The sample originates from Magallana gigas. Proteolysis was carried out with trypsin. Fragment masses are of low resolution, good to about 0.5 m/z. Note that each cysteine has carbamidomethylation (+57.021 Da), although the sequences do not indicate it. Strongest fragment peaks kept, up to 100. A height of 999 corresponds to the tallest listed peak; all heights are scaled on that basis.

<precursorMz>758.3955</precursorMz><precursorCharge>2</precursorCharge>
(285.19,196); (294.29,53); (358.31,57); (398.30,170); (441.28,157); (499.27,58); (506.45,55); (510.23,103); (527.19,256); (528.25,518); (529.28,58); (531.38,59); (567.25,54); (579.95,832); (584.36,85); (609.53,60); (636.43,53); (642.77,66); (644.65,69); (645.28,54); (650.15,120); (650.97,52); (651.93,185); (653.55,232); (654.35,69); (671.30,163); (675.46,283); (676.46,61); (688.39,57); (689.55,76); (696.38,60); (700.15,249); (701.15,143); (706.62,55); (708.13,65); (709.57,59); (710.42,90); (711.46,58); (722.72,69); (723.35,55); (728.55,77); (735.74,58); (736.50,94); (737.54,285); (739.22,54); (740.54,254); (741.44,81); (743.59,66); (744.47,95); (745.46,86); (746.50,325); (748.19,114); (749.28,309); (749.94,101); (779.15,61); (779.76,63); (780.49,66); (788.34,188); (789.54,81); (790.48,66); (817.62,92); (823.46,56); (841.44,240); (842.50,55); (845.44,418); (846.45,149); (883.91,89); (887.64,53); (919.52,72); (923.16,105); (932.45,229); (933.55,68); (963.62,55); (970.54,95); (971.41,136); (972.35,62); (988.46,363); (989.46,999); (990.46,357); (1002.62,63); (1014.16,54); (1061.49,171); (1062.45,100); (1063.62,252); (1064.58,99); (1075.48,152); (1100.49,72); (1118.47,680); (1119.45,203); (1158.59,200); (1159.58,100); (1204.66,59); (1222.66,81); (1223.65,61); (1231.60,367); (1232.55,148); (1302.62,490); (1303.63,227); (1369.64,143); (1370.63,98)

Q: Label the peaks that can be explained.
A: 294.29 y2, 441.28 y3, 528.25 y4, 675.46 y5, 788.34 y6, 845.44 y7, 932.45 y8, 989.46 y9, 1118.47 y10, 1231.60 y11, 1302.62 y12, 651.93 y12++, 285.19 b3, 398.30 b4, 527.19 b5, 584.36 b6, 671.30 b7, 841.44 b9, 988.46 b10, 1075.48 b11, 1222.66 b12, 1369.64 b13, 1100.49 y10-H2O, 567.25 b6-NH3, 823.46 b9-H2O, 970.54 b10-H2O, 971.41 b10-NH3, 1204.66 b12-H2O, 499.27 a5, 510.23 b5-NH3 or y4-H2O, 749.28 p-H2O++, 529.28 y4 iso1, 676.46 y5 iso1, 842.50 b9 iso1, 846.45 y7 iso1, 933.55 y8 iso1, 990.46 y9 iso1, 1119.45 y10 iso1, 1223.65 b12 iso1, 1232.55 y11 iso1, 1303.63 y12 iso1, 1370.63 b13 iso1

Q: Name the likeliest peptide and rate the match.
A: NVALEGSGLFSFFK
Conf.: near certain, 99%

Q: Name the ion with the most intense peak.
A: At m/z 989.46: y9, corresponding to the last 9 residues (GSGLFSFFK), charge 1+.

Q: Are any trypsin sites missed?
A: No site was missed.

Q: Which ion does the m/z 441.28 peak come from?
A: m/z 441.28, ion y3, the last 3 residues (FFK), charge 1+.